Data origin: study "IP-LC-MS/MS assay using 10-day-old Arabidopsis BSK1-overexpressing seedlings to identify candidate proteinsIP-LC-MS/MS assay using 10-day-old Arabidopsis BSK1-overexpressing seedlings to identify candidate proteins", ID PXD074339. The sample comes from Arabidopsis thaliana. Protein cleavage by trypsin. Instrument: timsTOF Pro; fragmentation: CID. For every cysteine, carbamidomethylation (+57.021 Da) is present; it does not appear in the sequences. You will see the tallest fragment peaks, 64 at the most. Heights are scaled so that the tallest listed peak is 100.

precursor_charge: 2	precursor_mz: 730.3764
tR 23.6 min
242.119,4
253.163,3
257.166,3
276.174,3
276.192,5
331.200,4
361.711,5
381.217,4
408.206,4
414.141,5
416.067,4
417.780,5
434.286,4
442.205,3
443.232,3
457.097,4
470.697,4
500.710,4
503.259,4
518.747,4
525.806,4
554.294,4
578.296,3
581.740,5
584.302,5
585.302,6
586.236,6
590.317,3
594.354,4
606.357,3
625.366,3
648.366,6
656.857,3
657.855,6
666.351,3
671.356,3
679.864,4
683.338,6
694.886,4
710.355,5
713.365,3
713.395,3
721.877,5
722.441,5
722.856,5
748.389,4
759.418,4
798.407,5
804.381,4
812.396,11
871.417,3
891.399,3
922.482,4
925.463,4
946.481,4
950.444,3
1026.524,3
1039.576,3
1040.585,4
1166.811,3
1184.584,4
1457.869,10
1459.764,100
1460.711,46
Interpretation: FKGTTLEAYGSSAK
Estimated confidence: 0.90
PTMs: none
Molecular formula: C65H102N16O22
Calculated mass: 1458.7355 Da
Backbone bonds with an ion: 6 of 13
Observed mass: 1458.738 Da
Residues the ladder does not order: F1-K2, G3-T4, A8-S11, S12-K14
Interpreted peaks: b2 at 276.174; b11^2 at 578.296; b6 at 648.366; y7 at 683.338; b7-18 at 759.418; y9 at 925.463; y10 at 1026.524; y12 at 1184.584